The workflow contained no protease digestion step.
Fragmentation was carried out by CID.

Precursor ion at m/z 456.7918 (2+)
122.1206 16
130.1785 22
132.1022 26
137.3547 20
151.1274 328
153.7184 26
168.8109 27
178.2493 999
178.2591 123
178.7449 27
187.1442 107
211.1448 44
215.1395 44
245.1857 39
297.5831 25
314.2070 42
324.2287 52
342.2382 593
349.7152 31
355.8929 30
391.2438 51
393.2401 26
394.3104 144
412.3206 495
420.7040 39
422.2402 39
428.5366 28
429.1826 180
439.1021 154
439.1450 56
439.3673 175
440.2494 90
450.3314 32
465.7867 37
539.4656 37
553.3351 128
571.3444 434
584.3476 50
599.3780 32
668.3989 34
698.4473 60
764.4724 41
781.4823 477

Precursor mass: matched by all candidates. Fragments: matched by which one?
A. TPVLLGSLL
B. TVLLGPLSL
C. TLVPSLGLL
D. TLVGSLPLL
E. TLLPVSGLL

Best fit: D

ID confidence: 99%
Assigned peaks: y1 (132.1022), a2 (187.1442), b2 (215.1395), y2 (245.1857), b3 (314.2070), y3-H2O (324.2287), y3 (342.2382), b5-H2O (440.2494), b6-H2O (553.3351), b6 (571.3444), y6 (599.3780), b7 (668.3989), y7 (698.4473), b8 (781.4823)